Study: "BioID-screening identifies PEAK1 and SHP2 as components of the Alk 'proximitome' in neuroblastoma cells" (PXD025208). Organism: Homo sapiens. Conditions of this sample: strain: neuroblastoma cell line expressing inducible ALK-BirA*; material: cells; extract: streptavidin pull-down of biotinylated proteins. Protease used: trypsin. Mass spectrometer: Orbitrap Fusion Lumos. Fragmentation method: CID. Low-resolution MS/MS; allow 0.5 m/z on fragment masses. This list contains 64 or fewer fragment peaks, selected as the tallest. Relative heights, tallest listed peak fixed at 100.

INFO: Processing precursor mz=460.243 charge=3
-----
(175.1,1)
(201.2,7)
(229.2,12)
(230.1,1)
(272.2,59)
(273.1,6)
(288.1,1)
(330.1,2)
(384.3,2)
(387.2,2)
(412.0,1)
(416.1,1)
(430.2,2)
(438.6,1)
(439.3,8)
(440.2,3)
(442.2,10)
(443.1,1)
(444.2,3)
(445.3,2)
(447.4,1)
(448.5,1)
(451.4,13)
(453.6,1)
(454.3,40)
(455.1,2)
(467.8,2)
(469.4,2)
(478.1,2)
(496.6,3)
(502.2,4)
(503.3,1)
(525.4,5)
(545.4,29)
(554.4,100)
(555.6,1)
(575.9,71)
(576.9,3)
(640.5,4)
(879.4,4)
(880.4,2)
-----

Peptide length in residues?
It has 9 residues.

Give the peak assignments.
201.2 [a2], 229.2 [b2], 272.2 [y2], 330.1 [b3], 430.2 [b5-H2O 2+], 439.3 [b5 2+], 454.3 [precursor-H2O 3+], 496.6 [b6 2+], 502.2 [y4], 503.3 [y4 iso1], 525.4 [y6 2+], 545.4 [b7-H2O 2+], 554.4 [b7 2+], 575.9 [y7 2+], 640.5 [y8 2+]

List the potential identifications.
VETDK[+304.2071]DDPR
Confidence in the match: 99%